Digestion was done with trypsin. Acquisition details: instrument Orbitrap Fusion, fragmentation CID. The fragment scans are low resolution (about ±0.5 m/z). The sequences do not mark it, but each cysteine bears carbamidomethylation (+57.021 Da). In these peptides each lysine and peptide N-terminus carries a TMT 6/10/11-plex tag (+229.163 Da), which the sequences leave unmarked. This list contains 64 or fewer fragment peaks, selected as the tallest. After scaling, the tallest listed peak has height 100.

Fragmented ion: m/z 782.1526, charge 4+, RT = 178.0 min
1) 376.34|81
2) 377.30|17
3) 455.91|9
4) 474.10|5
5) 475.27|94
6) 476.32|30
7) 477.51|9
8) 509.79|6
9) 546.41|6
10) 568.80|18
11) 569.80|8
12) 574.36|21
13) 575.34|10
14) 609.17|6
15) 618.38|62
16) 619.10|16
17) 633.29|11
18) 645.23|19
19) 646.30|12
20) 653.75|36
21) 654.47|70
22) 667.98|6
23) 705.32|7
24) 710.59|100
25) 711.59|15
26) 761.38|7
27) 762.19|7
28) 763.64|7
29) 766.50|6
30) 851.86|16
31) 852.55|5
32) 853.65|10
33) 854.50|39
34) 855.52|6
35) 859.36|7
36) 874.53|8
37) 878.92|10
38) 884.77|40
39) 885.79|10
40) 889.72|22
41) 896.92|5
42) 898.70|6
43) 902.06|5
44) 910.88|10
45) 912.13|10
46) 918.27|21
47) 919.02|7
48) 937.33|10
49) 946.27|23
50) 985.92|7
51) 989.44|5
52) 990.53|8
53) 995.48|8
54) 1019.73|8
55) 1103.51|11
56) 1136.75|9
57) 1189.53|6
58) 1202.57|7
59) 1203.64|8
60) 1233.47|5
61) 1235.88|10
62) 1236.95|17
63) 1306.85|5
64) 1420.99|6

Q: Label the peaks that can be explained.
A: {"710.59": "b11++", "475.27": "y2", "376.34": "y1", "618.38": "b9++", "653.75": "b10++", "476.32": "y2 13C", "946.27": "y15++", "574.36": "y3", "645.23": "y4", "568.80": "b8++", "910.88": "y14++", "1235.88": "b9", "853.65": "y13++", "575.34": "y3 13C", "1136.75": "b8", "995.48": "y16++", "874.53": "b6", "761.38": "b5", "1202.57": "y20-H2O++", "509.79": "y7++", "1306.85": "b10", "989.44": "b7", "896.92": "b14++"}

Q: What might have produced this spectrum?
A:
- FDVIGLDFVAIEDEDEADEEAVVK: 0.99

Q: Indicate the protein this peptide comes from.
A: X-ray repair cross-complementing protein 5 (PAPYR_6894, A0ABQ8UHH6), residues 156 to 179.

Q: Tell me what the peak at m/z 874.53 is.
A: Identity of m/z 874.53: b6 - the first 6 residues (FDVIGL), charge 1+.